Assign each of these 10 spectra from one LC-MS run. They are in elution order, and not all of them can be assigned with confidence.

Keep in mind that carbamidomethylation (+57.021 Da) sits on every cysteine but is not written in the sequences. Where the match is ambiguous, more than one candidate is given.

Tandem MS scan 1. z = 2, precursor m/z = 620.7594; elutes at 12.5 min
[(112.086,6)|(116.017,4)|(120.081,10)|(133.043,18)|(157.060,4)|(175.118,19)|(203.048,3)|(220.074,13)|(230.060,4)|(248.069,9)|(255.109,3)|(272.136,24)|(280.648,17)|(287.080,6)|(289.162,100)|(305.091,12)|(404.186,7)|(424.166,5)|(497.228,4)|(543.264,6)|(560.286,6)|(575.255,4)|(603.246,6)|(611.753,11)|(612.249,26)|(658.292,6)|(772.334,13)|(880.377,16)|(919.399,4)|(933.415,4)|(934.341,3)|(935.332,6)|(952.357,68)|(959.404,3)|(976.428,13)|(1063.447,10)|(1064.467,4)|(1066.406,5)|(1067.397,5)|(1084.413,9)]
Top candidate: CSGFNDRDNR 0.99
Intensity explained: 82%; Organism: Homo sapiens
Annotation:
* 175.118 = y1
* 289.162 = y2
* 404.186 = y3
* 560.286 = y4
* 497.228 = y8²⁺
* 248.069 = b2
* 305.091 = b3
* 952.357 = b8
* 1066.406 = b9
* 272.136 = y2-NH3
* 543.264 = y4-NH3
* 658.292 = y5-NH3
* 772.334 = y6-NH3
* 919.399 = y7-NH3
* 976.428 = y8-NH3
* 1063.447 = y9-NH3
* 230.060 = b2-H2O
* 287.080 = b3-H2O
* 934.341 = b8-H2O
* 935.332 = b8-NH3
* 133.043 = a1
* 220.074 = a2
* 611.753 = precursor-H2O²⁺
* 612.249 = precursor-NH3²⁺
* 112.086 = imm(R-NH3)
* 120.081 = imm(F)

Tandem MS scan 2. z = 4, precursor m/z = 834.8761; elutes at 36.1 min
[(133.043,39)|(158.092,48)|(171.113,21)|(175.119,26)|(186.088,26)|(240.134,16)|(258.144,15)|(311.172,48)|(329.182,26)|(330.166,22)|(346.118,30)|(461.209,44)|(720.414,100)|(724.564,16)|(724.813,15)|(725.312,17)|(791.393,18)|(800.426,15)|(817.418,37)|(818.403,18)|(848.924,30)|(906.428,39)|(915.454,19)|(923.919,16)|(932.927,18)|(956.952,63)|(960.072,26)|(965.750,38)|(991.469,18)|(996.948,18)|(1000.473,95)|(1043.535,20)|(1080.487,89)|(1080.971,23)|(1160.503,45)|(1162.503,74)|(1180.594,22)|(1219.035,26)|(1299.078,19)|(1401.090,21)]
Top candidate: IGLSAPSNCISEDEGQNHQGQSCIHRPCGK 0.60
Annotation:
* 996.948 = y17²⁺
* 1162.503 = y20²⁺
* 1219.035 = y21²⁺
* 1299.078 = y22²⁺
* 965.750 = y25³⁺
* 171.113 = b2
* 923.919 = y16-NH3²⁺
* 133.043 = imm(C(cam))

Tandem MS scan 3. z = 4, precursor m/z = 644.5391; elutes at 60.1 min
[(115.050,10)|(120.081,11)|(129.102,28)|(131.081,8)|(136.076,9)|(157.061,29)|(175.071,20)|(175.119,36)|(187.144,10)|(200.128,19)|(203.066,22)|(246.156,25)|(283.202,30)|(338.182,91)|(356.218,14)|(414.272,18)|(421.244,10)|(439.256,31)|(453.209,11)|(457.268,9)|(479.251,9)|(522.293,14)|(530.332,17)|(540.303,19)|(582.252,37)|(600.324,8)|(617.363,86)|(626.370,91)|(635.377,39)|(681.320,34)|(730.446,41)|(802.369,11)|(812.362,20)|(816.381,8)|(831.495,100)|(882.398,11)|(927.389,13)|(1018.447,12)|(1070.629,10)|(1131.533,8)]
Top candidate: SDQSRLDSELKNM[Oxidation]QDMVEDYR 0.99
Intensity explained: 33%; Organism: Homo sapiens
Annotation:
* 175.119 = y1
* 338.182 = y2
* 453.209 = y3
* 582.252 = y4
* 681.320 = y5
* 812.362 = y6
* 927.389 = y7
* 203.066 = b2
* 802.369 = b7
* 1018.447 = b9
* 1131.533 = b10
* 882.398 = b15²⁺
* 175.071 = a2
* 136.076 = imm(Y)

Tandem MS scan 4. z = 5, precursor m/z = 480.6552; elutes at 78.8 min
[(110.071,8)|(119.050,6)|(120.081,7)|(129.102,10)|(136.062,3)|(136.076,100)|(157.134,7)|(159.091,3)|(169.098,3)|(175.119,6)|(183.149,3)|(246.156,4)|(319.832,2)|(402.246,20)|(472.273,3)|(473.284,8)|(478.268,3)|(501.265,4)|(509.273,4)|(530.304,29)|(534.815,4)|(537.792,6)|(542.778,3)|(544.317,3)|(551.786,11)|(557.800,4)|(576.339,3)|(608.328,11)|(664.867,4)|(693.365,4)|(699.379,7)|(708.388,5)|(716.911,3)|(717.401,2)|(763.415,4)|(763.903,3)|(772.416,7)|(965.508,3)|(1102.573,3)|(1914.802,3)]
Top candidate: TPEPRPSLSHLLSQYYGAGVAR 0.99
Intensity explained: 74%; Organism: Homo sapiens
Annotation:
* 175.119 = y1
* 246.156 = y2
* 402.246 = y4
* 473.284 = y5
* 530.304 = y6
* 693.365 = y7
* 965.508 = b9
* 1102.573 = b10
* 551.786 = b10²⁺
* 608.328 = b11²⁺
* 664.867 = b12²⁺
* 708.388 = b13²⁺
* 772.416 = b14²⁺
* 542.778 = b10-H2O²⁺
* 699.379 = b13-H2O²⁺
* 763.415 = b14-H2O²⁺
* 763.903 = b14-NH3²⁺
* 110.071 = imm(H)
* 136.076 = imm(Y)

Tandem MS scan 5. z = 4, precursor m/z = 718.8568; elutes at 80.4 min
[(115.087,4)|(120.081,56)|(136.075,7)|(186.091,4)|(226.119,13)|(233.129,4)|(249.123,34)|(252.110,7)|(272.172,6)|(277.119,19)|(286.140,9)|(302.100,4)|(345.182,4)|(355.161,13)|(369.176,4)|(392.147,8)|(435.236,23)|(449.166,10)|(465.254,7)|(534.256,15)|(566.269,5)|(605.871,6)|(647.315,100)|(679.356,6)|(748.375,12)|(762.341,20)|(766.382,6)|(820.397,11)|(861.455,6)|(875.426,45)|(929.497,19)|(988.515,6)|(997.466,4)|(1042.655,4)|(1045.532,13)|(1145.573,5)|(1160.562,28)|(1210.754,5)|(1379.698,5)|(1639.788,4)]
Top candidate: NHNSLLSLPQEPYSFSEPAQQAMRK 0.90
Intensity explained: 30%; Organism: Homo sapiens
Annotation:
* 929.497 = y8
* 465.254 = y8²⁺
* 1145.573 = y10
* 1639.788 = y14
* 820.397 = y14²⁺
* 997.466 = y17²⁺
* 252.110 = b2
* 566.269 = b5
* 679.356 = b6
* 766.382 = b7
* 748.375 = b7-H2O
* 861.455 = b8-H2O
* 355.161 = int(PQE)
* 120.081 = imm(F)
* 136.075 = imm(Y)

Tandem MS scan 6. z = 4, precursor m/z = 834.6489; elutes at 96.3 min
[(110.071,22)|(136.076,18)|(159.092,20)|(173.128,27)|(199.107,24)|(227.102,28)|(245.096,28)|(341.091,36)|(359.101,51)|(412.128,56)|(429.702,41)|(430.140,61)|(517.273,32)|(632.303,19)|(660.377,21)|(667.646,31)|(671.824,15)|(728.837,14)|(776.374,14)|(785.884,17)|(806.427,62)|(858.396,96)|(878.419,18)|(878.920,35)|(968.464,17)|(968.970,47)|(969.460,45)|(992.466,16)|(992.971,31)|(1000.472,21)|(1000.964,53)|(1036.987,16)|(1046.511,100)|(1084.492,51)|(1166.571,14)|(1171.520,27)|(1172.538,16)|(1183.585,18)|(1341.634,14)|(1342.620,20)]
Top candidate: LSAEDADAPGSPNSHVVYQLLSPEPEDGVEGR 0.60
Annotation:
* 517.273 = y5
* 632.303 = y6
* 858.396 = y8
* 429.702 = y8²⁺
* 1084.492 = y10
* 1171.520 = y11
* 173.128 = a2
* 110.071 = imm(H)
* 136.076 = imm(Y)

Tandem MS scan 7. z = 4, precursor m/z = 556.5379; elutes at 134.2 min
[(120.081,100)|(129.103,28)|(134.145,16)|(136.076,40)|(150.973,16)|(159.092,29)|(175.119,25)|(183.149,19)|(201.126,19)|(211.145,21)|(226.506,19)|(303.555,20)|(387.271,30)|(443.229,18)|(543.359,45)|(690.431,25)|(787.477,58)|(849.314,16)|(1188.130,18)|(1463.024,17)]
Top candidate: APSPLYSVEFSEEPFGVIVR 0.90
Intensity explained: 63%; Organism: Homo sapiens
Annotation:
* 175.119 = y1
* 387.271 = y3
* 543.359 = y5
* 690.431 = y6
* 787.477 = y7
* 183.149 = int(PL-CO)
* 211.145 = int(PL)
* 120.081 = imm(F)
* 136.076 = imm(Y)

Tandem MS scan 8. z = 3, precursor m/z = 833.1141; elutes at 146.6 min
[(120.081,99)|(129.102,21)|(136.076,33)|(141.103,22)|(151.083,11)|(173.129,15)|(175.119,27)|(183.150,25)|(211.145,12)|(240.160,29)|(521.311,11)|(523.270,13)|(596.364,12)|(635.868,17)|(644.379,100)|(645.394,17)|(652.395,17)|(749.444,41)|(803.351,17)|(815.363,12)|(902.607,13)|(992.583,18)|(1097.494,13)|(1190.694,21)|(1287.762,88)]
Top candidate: TPFAGVDDFFIPPTNLIINHIR 0.90
Intensity explained: 65%; Organism: Homo sapiens
Annotation:
* 175.119 = y1
* 652.395 = y5
* 992.583 = y8
* 1190.694 = y10
* 1287.762 = y11
* 644.379 = y11²⁺
* 803.351 = b8
* 1097.494 = b10
* 635.868 = y11-NH3²⁺
* 183.150 = int(IP-CO)
* 211.145 = int(IP)
* 120.081 = imm(F)

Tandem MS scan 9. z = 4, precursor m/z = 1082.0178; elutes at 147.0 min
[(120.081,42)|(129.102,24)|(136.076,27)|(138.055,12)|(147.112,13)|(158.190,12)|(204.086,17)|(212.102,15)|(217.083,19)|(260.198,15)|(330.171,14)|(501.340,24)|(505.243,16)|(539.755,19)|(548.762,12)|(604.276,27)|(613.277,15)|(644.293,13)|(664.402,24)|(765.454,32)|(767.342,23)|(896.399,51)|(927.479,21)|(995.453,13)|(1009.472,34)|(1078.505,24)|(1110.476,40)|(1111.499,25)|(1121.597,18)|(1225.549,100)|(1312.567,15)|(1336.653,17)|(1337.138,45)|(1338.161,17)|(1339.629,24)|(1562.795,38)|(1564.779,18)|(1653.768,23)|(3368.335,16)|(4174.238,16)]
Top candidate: RGYFNEELSEILSDPSDDTKGFFDPNTEENLTYLQLK 0.90
Intensity explained: 67%; Organism: Homo sapiens
Annotation:
* 147.112 = y1
* 260.198 = y2
* 501.340 = y4
* 664.402 = y5
* 765.454 = y6
* 1562.795 = y13
* 1336.653 = y23²⁺
* 767.342 = b6
* 896.399 = b7
* 1009.472 = b8
* 505.243 = b8²⁺
* 548.762 = b9²⁺
* 1225.549 = b10
* 613.277 = b10²⁺
* 1653.768 = b14
* 129.102 = y1-H2O
* 1078.505 = b9-H2O
* 539.755 = b9-H2O²⁺
* 604.276 = b10-H2O²⁺
* 212.102 = int(PN)
* 217.083 = int(SE)
* 644.293 = int(PSDDTK)
* 120.081 = imm(F)
* 136.076 = imm(Y)

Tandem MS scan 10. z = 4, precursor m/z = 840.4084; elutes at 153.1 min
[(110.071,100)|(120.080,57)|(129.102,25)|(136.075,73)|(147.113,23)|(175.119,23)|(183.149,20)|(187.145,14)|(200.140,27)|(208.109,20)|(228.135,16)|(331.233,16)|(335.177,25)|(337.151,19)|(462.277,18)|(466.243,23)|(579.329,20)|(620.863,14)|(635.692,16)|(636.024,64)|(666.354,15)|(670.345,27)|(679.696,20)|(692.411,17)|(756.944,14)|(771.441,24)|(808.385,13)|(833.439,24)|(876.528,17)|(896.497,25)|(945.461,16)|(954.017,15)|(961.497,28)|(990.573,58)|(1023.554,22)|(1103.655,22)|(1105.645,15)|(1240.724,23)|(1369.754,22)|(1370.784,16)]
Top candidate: QVLDNLTM[Oxidation]EKSDLEMQYETLQEELMALK 0.30; else QVLDNLTMEKSDLEM[Oxidation]QYETLQEELMALK 0.30
Too few site-determining ions to place the modification firmly.
Annotation for the leading candidate:
* 147.113 = y1
* 331.233 = y3
* 462.277 = y4
* 833.439 = y7
* 961.497 = y8
* 228.135 = b2
* 129.102 = y1-H2O
* 666.354 = b6-NH3
* 808.385 = b14-NH3²⁺
* 200.140 = a2
* 136.075 = imm(Y)

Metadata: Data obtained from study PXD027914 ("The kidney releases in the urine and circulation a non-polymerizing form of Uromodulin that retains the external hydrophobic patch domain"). The analysed material came from Homo sapiens. The study asks whether a non-polymerizing form of uromodulin that keeps the external hydrophobic patch (THP+EHP) exists in urine and serum. Uromodulin was immunoprecipitated from human urine (after removing polymerizing THP) or from serum and digested with trypsin or chymotrypsin to map its C terminus by LC-MS/MS with different fragmentation modes. Conditions of this sample: material: urine; method: Orbitrap Exploris 480, FAIMS 3 compensation voltages, 180 min gradient. The proteins had been digested by trypsin. Precursor fragmentation: HCD.